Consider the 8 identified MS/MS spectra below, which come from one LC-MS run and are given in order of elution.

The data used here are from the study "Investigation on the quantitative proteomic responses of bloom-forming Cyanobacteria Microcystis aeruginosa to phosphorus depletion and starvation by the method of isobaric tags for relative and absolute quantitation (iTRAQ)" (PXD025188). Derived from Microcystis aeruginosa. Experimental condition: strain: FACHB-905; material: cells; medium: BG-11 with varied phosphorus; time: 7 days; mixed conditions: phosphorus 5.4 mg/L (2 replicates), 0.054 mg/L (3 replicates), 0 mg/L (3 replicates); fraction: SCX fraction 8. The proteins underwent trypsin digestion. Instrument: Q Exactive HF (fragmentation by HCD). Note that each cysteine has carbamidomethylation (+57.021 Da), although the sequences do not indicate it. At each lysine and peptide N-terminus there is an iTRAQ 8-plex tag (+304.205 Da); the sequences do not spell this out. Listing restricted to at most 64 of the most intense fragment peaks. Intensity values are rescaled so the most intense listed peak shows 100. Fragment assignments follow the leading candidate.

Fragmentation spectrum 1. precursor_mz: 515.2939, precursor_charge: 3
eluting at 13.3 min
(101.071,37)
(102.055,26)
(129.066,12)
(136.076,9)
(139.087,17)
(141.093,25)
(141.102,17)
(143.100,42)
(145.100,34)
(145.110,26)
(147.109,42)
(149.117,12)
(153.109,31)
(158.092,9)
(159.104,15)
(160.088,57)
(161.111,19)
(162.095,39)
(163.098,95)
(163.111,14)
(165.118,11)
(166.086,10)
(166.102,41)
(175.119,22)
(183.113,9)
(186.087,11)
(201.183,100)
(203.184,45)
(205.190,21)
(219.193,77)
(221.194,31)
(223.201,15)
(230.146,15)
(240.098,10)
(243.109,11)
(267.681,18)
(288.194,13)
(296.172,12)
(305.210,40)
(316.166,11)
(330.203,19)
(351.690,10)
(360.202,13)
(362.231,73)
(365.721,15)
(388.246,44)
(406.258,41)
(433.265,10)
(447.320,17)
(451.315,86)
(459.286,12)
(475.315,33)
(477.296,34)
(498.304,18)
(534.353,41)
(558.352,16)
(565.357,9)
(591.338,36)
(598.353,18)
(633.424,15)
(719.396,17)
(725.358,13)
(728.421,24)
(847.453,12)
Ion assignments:
451.32: y1 +K
598.35: y2 +M[Oxidation]
406.26: b1 +T
477.30: b2 +A
591.34: b3 +N
719.40: b4 +Q
847.45: b5 +Q
534.35: y2-CH4SO
633.42: y3-CH4SO
459.29: b2-H2O
101.07: imm(Q)
305.21: intact tag
Matches:
* TANQQVM[Oxidation]K - highly likely, 90%
Molecular formula: C51[13C]14H114N18[15N]2O20S
Theoretical neutral mass: 1542.8649 Da
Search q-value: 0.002
Precursor neutral mass: 1542.860 Da

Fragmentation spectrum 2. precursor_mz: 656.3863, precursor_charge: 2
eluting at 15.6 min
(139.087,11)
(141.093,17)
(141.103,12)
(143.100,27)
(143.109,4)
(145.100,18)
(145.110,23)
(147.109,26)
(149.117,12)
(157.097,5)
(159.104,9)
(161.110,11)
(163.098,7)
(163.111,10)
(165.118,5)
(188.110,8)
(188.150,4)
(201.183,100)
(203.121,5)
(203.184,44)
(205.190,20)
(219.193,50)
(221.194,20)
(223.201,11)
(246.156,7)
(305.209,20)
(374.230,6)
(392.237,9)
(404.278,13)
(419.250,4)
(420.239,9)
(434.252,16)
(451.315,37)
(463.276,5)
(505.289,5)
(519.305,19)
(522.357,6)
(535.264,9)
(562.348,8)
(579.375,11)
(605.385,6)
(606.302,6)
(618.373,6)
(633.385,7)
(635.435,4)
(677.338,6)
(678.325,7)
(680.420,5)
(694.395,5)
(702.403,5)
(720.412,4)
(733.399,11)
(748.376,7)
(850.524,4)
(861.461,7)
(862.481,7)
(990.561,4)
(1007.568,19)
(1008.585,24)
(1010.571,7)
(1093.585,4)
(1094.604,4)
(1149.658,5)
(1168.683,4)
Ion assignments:
451.32: y1 +K
635.44: y3 +AI
420.24: b1 +D
535.26: b2 +D
606.30: b3 +A
677.34: b4 +A
748.38: b5 +A
861.46: b6 +I
305.21: intact tag
Matches:
* DDAAAIK - highly likely, 90%
Molecular formula: C43[13C]14H98N14[15N]2O18
Theoretical neutral mass: 1310.7655 Da
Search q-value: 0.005
Precursor neutral mass: 1310.758 Da

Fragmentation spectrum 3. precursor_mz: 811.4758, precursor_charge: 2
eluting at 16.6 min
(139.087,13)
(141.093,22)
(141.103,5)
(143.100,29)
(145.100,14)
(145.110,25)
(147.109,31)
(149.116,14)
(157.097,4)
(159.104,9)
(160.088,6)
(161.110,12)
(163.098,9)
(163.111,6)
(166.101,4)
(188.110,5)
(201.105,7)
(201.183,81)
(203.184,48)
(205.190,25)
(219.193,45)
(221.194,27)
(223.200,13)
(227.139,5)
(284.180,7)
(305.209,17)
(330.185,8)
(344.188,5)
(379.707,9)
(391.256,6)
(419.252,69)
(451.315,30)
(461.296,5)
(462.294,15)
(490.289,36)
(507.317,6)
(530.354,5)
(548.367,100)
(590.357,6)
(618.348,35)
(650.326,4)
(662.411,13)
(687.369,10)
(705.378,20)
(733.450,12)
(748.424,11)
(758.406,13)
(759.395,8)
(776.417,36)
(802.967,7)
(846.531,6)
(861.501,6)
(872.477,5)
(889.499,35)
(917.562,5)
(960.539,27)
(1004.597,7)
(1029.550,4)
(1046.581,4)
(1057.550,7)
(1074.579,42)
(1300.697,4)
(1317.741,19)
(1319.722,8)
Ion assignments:
451.32: y1 +K
548.37: y2 +P
662.41: y3 +N
733.45: y4 +A
846.53: y5 +L
917.56: y6 +A
1004.60: y7 +S
419.25: b1 +N
490.29: b2 +A
618.35: b3 +Q
705.38: b4 +S
776.42: b5 +A
889.50: b6 +L
960.54: b7 +A
1074.58: b8 +N
530.35: y2-H2O
687.37: b4-H2O
758.41: b5-H2O
759.40: b5-NH3
872.48: b6-NH3
1057.55: b8-NH3
391.26: a1
462.29: a2
590.36: a3
748.42: a5
861.50: a6
1046.58: a8
305.21: intact tag
Matches:
* NAQSALANPK - almost certain, 99%
Molecular formula: C56[13C]14H120N20[15N]2O21
Theoretical neutral mass: 1620.9409 Da
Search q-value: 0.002
Precursor neutral mass: 1620.937 Da

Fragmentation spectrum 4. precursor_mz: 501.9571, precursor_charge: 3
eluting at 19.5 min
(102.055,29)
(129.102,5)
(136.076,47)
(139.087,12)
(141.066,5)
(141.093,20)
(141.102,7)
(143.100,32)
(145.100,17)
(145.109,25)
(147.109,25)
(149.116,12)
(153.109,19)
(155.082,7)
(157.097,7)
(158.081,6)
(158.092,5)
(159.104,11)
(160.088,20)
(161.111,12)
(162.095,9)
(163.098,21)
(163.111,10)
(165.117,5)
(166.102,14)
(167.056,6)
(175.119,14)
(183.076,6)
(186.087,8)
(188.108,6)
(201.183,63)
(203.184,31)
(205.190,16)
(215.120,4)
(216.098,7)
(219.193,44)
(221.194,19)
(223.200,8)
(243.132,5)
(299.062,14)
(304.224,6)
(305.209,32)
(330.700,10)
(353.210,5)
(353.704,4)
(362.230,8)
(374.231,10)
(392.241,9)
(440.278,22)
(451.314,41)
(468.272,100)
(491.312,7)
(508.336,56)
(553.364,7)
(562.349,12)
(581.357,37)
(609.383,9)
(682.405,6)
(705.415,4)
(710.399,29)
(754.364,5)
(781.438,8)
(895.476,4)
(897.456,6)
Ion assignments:
451.31: y1 +K
508.34: y2 +G
609.38: y3 +T
468.27: b1 +Y
581.36: b2 +I
710.40: b3 +E
781.44: b4 +A
895.48: b5 +N
491.31: y2-NH3
705.42: y4-H2O
353.21: y4-H2O++
353.70: y4-NH3++
440.28: a1
553.36: a2
682.41: a3
102.06: imm(E)
136.08: imm(Y)
305.21: intact tag
Matches:
* YIEANTGK - almost certain, 99%
Molecular formula: C53[13C]14H110N16[15N]2O20
Theoretical neutral mass: 1502.8554 Da
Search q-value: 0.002
Precursor neutral mass: 1502.849 Da

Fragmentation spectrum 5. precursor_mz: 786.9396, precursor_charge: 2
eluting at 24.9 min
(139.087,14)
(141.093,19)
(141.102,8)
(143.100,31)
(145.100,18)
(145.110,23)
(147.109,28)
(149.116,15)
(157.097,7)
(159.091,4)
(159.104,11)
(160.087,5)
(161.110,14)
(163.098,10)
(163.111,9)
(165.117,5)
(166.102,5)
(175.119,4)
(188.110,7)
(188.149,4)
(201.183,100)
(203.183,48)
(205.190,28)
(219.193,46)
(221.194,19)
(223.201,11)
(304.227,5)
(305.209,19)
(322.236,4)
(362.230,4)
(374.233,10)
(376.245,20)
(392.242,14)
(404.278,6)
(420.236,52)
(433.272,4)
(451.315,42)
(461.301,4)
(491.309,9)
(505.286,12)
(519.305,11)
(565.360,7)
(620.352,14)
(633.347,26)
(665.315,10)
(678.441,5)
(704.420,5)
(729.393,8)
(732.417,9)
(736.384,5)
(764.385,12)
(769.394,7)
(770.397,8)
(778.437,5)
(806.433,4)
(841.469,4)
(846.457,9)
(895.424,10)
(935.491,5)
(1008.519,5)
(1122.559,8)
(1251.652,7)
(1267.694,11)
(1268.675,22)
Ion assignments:
451.32: y1 +K
565.36: y2 +N
678.44: y3 +L
376.25: b1 +A
505.29: b2 +E
665.32: b3 +C
764.39: b4 +V
895.42: b5 +M
1008.52: b6 +L
1122.56: b7 +N
778.44: prec-NH3++
305.21: intact tag
Matches:
* AECVMLNK - highly likely, 90%
Molecular formula: C53[13C]14H117N17[15N]2O19S2
Theoretical neutral mass: 1571.8625 Da
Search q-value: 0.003
Precursor neutral mass: 1571.865 Da

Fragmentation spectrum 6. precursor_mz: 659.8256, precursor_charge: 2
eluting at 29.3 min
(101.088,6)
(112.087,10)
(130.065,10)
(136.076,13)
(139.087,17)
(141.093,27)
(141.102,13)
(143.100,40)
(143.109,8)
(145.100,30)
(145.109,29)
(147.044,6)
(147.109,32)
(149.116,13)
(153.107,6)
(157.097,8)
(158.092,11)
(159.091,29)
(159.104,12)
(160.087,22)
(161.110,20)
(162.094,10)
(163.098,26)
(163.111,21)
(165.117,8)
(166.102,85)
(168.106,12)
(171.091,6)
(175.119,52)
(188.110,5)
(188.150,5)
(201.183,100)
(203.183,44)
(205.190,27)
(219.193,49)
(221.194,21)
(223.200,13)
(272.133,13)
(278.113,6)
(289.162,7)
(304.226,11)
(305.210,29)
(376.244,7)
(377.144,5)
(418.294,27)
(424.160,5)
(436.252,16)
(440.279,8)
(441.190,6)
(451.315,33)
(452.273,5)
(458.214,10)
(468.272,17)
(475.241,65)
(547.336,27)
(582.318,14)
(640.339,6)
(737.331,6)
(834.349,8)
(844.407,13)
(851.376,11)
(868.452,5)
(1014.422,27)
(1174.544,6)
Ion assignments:
175.12: y1 +R
289.16: y2 +N
475.24: y3 +W
737.33: y5 +FD
851.38: y6 +N
468.27: b1 +Y
582.32: b2 +N
844.41: b4 +FD
158.09: y1-NH3
272.13: y2-NH3
458.21: y3-NH3
834.35: y6-NH3
440.28: a1
377.14: internal NFD
112.09: imm(R-NH3)
136.08: imm(Y)
159.09: imm(W)
305.21: intact tag
Matches:
* YNFDWNR - highly likely, 95%
Molecular formula: C54[13C]7H83N16[15N]O16
Theoretical neutral mass: 1317.6409 Da
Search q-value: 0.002
Precursor neutral mass: 1317.637 Da

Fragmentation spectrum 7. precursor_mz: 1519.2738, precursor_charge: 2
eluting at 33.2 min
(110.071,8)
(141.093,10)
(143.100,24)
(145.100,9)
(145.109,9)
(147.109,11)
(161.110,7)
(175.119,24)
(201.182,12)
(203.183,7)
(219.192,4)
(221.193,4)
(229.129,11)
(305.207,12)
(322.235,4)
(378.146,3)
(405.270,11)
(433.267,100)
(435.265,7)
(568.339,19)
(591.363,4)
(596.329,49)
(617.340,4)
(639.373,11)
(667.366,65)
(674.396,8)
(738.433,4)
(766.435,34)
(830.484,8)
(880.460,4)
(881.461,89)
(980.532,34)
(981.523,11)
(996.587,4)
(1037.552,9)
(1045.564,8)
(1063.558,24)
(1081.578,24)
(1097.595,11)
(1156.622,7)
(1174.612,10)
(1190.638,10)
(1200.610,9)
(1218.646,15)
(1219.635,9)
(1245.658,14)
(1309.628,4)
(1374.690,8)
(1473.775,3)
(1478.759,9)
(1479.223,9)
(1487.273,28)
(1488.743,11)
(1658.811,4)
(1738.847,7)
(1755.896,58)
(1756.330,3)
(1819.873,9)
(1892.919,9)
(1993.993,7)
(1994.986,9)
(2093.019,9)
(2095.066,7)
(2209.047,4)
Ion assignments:
175.12: y1 +R
435.27: y3 +FL
591.36: y5 +GV
1309.63: y12
1819.87: y17
433.27: b1 +Q
596.33: b2 +Y
667.37: b3 +A
766.44: b4 +V
881.46: b5 +D
980.53: b6 +V
1081.58: b7 +T
1218.65: b8 +H
674.40: y6-CH4SO
830.48: y8-CH4SO
1174.61: y11-CH4SO
1245.66: y12-CH4SO
1374.69: y13-CH4SO
1755.90: y17-CH4SO
1993.99: y19-CH4SO
1063.56: b7-H2O
1200.61: b8-H2O
405.27: a1
568.34: a2
639.37: a3
1190.64: a8
110.07: imm(H)
1994.99: y19-CH4SO 13C
Matches:
* QYAVDVTHPGQVEAENTGVM[Oxidation]GVFLR - highly likely, 90%
Molecular formula: C126[13C]7H209N36[15N]O42S
Theoretical neutral mass: 3036.5282 Da
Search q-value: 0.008
Precursor neutral mass: 3036.533 Da

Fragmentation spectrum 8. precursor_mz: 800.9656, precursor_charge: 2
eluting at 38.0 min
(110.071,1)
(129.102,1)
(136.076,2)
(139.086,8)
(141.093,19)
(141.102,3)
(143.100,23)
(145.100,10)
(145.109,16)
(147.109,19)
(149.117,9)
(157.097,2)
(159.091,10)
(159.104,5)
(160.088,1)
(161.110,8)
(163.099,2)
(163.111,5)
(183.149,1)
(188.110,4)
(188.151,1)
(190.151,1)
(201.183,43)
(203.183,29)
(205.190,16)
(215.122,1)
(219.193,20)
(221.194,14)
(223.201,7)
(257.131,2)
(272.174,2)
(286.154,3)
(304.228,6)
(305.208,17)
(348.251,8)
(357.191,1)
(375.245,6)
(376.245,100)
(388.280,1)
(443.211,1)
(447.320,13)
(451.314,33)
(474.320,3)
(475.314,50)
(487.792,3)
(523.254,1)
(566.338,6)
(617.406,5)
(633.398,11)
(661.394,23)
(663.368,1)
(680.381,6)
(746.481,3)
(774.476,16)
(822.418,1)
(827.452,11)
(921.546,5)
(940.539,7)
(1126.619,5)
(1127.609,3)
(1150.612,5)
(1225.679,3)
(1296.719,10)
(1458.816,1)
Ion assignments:
451.31: y1 +K
566.34: y2 +D
680.38: y3 +N
827.45: y4 +F
940.54: y5 +L
1126.62: y6 +W
1225.68: y7 +V
376.25: b1 +A
475.31: b2 +V
661.39: b3 +W
774.48: b4 +L
921.55: b5 +F
1150.61: b7 +ND
663.37: y3-NH3
348.25: a1
447.32: a2
633.40: a3
746.48: a4
286.15: internal VW
159.09: imm(W)
305.21: intact tag
Matches:
* AVWLFNDK - almost certain, 99%
Molecular formula: C62[13C]14H117N17[15N]2O18
Theoretical neutral mass: 1599.9234 Da
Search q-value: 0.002
Precursor neutral mass: 1599.917 Da